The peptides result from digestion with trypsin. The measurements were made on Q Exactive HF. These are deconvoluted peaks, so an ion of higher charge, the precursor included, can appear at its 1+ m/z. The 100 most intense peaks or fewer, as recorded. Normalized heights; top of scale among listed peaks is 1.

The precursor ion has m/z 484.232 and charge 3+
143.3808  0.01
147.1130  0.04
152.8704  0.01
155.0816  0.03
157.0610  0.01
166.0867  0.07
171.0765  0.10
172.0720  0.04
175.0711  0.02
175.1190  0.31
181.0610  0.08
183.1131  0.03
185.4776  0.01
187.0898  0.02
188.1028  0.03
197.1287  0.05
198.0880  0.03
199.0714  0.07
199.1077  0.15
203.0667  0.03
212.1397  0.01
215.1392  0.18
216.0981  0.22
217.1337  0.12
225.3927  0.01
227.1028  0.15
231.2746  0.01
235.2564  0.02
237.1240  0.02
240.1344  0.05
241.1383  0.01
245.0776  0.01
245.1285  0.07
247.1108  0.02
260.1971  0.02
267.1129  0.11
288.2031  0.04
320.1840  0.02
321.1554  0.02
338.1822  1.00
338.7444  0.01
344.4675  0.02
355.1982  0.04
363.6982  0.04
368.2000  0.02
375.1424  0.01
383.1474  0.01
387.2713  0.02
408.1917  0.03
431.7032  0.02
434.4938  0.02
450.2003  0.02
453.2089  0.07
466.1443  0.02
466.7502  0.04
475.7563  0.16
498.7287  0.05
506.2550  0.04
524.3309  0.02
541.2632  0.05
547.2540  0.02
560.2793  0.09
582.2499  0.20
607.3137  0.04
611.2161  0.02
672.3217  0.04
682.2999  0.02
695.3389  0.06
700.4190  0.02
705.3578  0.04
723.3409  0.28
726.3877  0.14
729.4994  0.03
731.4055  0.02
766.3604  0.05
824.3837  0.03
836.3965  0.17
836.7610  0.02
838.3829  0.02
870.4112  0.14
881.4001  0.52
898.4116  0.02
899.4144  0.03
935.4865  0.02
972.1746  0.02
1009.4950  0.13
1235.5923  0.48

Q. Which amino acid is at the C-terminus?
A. That is arginine (R).

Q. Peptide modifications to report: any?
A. Nope.

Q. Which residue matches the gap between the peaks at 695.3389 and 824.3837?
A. Observed difference: 129.0448. Matching residue: glutamate (E). Residue mass: 129.0426.

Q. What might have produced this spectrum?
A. TNPEKGEIEDYR (confidence 99%)

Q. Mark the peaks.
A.
175.12	y_1
338.18	y_2
453.21	y_3
582.25	y_4
695.34	y_5
824.38	y_6
881.40	y_7
1009.50	y_8
1235.59	y_10
216.10	b_2
321.16	y_2-NH3
198.09	b_2-H2O
199.07	b_2-NH3
188.10	a_2
199.11	int. PE-CO
227.10	int. PE
245.08	int. ED
355.20	int. PEK
541.26	int. PEKGE